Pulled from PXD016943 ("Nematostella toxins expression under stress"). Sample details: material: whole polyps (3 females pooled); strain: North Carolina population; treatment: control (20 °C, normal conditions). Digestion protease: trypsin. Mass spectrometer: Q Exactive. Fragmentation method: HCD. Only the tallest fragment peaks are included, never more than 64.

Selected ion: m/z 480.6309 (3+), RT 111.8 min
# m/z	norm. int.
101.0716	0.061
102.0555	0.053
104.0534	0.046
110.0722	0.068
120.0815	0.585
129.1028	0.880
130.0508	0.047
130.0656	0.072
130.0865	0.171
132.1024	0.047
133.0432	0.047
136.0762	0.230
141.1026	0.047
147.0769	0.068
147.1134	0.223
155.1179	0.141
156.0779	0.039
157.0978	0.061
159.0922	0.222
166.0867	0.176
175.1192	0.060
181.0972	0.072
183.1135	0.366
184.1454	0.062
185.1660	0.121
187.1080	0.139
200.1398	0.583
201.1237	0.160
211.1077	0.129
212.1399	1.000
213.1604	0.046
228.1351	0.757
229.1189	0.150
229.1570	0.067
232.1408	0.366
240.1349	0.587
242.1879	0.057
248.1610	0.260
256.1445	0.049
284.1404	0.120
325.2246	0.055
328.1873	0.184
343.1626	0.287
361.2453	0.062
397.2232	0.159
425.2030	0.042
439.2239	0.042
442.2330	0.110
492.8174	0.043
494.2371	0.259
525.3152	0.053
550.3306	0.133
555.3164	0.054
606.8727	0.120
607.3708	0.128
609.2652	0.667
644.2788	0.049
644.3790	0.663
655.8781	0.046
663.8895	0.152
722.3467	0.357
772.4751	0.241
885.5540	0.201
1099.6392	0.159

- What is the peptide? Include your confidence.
  INLDVLKPWITK
Confidence in the match: almost certain

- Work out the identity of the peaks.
  * 129.1028 = y(1)-H2O
* 130.0865 = y(1)-NH3
* 147.1134 = y(1)
* 159.0922 = immonium W
* 200.1398 = a(2)
* 211.1077 = b(2)-NH3
* 228.1351 = b(2)
* 248.1610 = y(2)
* 328.1873 = int LDV
* 343.1626 = int NLD
* 361.2453 = y(3)
* 397.2232 = int PWI
* 439.2239 = b(4)-NH3
* 442.2330 = int NLDV
* 492.8174 = y(8)^2+
* 550.3306 = y(9)^2+
* 555.3164 = b(5)
* 606.8727 = y(10)^2+
* 607.3708 = y(10)^2+ 13C
* 644.3790 = y(5)
* 663.8895 = y(11)^2+
* 772.4751 = y(6)
* 885.5540 = y(7)

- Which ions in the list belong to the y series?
  y1, y2, y3, y5, y6, y7, y8, y9, y10 and y11.

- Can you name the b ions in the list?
  b2 and b5.